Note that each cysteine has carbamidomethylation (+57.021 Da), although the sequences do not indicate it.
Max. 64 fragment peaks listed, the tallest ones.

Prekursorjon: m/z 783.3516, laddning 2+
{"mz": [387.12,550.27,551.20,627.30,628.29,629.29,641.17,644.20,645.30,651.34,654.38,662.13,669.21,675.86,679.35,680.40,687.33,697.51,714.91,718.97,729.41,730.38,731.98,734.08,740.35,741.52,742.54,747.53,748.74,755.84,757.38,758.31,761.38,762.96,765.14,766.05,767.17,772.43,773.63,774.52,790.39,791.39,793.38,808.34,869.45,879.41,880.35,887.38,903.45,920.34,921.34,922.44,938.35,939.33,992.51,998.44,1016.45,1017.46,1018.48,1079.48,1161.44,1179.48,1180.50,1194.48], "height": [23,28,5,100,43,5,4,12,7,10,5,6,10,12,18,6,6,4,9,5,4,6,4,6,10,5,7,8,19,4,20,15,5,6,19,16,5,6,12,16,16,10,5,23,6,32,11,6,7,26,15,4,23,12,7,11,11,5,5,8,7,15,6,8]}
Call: EELDSLAEEYPDR [0.99]
PTMs: none
Elemental formula: C66H100N16O28
Error: -0.4 ppm
Intensity explained: 40%
Cleavages seen: 10 of 12
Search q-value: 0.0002
Neutral mass: 1564.689 Da
Order not fixed by the main ion series: P11-R13
Annotated peaks:
* 879.41 = y7
* 550.27 = y4
* 387.12 = y3
* 808.34 = y6
* 679.35 = y5
* 790.39 = y6-18
* 774.52 = prec-18(2+)
* 1179.48 = b10
* 998.44 = b9-18
* 880.35 = y7 iso1
* 1016.45 = b9
* 740.35 = b7-18
* 791.39 = y6-18 iso1
* 1079.48 = y9
* 1194.48 = y10
* 1161.44 = b10-18
* 992.51 = y8
* 687.33 = b6
* 730.38 = a7
* 887.38 = b8
* 680.40 = y5 iso1
* 1180.50 = b10 iso1
* 869.45 = b8-18
* 551.20 = y4 iso1
* 718.97 = y12(2+)
* 1017.46 = b9 iso1
* 654.38 = y11(2+)
* 741.52 = b7-18 iso1

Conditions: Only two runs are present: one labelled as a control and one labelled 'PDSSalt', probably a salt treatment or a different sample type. Proteolytic enzyme: trypsin. Dissociation method: CID. Fragments were measured at unit resolution, so match them within 0.5 m/z.